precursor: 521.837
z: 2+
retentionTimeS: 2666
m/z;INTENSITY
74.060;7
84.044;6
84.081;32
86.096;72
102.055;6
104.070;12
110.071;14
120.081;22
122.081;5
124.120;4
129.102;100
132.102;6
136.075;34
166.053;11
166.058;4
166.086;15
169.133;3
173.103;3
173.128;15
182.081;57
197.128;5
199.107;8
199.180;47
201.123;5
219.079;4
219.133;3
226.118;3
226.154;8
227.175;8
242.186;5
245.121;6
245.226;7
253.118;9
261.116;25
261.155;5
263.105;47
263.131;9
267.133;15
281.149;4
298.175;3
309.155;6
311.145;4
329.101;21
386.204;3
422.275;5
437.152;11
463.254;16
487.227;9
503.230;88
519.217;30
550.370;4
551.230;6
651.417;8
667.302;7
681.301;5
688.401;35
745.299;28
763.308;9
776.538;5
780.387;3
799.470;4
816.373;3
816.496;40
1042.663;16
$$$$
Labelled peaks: imm(L/I) at 86.096, a2 at 199.180, y7 at 816.496, y6 at 688.401, imm(K-NH3) at 84.081, imm(F) at 120.081, y4 at 463.254, precursor at 1042.663, y2 at 267.133, y1 at 166.086, b2 at 227.175, imm(T) at 74.060, b7 at 776.538, internal PKPV at 422.275, y7-NH3 at 799.470, internal PVT at 298.175
Peptide call: LIKPKPVTF (99%)
Chemical formula: C52H87N11O11
Theoretical neutral mass: 1041.6587 Da
Share of listed intensity explained: 33%
Backbone bonds with an ion: 5 of 8
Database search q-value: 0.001
Source protein: BRCA2-interacting transcriptional repressor EMSY (EMSY, Q7Z589)
Order not shown by the fragments: P4-K5, P6-V7

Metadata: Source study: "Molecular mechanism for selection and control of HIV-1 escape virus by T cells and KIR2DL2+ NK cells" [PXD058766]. Species listed for the study: Homo sapiens and Human immunodeficiency virus 1. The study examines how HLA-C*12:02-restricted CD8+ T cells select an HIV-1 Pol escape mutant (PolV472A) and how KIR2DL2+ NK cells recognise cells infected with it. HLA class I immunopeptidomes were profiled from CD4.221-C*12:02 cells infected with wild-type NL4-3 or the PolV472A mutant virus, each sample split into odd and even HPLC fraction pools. The sample: strain: CD4.221-C*12:02; material: B lymphoblastoid cells; treatment: HIV-1 NL4-3 infection; genotype: virus wild type; time: 3 days post infection; extract: HLA class I peptides (W6/32 immunoprecipitation); fraction: odd fraction pool. The peptides under study were measured in the absence of a protease digestion step. These spectra were measured on Q Exactive HF.